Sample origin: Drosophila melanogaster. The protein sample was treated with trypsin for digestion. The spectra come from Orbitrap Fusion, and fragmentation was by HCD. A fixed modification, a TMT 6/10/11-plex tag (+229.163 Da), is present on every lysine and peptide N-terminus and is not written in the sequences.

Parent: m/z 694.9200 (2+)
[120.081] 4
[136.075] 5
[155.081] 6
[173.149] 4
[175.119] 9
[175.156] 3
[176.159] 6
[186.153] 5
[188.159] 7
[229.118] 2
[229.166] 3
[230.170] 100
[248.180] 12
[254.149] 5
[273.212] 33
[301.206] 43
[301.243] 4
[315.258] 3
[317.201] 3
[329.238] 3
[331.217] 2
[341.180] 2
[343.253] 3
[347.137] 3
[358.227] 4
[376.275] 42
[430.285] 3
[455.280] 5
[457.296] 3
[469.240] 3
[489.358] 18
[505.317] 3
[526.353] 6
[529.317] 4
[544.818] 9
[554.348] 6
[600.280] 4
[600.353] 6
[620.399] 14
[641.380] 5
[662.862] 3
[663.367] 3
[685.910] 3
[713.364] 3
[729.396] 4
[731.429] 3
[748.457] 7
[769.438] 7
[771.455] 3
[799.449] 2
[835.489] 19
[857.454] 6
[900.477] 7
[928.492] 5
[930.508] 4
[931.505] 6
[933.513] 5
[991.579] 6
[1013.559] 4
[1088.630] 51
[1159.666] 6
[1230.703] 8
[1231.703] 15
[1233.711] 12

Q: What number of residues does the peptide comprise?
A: 9 residues long.

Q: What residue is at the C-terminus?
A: K (lysine).

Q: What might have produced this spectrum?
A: APGVSQMLK
Probability correct: 99%

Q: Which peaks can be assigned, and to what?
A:
PG internal	155.08
intact tag	230.17
PGV internal	254.15
a1	273.21
b1	301.21
PGVS internal	341.18
SQM internal	347.14
y1	376.28
b3	455.28
PGVSQ internal	469.24
y2	489.36
a4	526.35
y8(2+)	544.82
b4	554.35
PGVSQM internal	600.28
y3	620.40
b5	641.38
precursor-18(2+)	685.91
y4-17	731.43
y4	748.46
b6	769.44
y5	835.49
b7	900.48
y7	991.58
b8	1013.56
y8	1088.63